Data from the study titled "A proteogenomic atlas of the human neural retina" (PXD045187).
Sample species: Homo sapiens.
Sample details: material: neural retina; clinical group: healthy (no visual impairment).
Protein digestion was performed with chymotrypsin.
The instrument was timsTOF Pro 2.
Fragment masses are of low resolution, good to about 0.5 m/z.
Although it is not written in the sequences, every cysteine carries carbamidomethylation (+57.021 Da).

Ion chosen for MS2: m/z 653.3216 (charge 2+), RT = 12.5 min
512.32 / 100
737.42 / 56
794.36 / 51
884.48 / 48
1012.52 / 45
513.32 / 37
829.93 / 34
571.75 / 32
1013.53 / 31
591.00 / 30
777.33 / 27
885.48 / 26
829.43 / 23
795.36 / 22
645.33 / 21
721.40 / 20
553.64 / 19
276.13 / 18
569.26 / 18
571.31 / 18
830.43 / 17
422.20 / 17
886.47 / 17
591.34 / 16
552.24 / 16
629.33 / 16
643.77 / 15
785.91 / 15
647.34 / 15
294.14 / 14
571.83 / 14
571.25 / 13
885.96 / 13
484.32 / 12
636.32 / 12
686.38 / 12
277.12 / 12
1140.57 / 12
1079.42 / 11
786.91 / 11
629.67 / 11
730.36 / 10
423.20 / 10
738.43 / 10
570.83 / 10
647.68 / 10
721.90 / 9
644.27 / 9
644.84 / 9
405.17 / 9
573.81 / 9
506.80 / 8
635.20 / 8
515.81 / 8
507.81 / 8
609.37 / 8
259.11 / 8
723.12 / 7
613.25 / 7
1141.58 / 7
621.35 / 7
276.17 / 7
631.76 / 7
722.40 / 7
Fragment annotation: y2 +QM(+15.99) = 294.14 | y3 +Q = 422.20 | y4 +F = 569.26 | y6 +PQ = 794.36 | b4 = 512.32 | b5 +P = 609.37 | b6 +Q = 737.42 | b7 +F = 884.48 | b8 +Q = 1012.52 | b9 +Q = 1140.57 | y2-H2O = 276.13 | y3-NH3 = 405.17 | y4-NH3 = 552.24 | y6-NH3 = 777.33 | b5-H2O = 591.34 | a4 = 484.32 | precursor-H2O(2+) = 644.27 | b4 M+1 = 513.32 | b6 M+1 = 738.43 | y6 M+1 = 795.36 | b7 M+1 = 885.48 | b8 M+1 = 1013.53 | b9 M+1 = 1141.58
Best candidate: LRNQPQFQQM(+15.99)
Confidence: secure, 99%
Monoisotopic mass: 1304.6296 Da; Mass error: -0.7 ppm; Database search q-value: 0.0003; Source protein: UV excision repair protein RAD23 homolog B (RAD23B, P54727); Peptide ends: one end was not made by the enzyme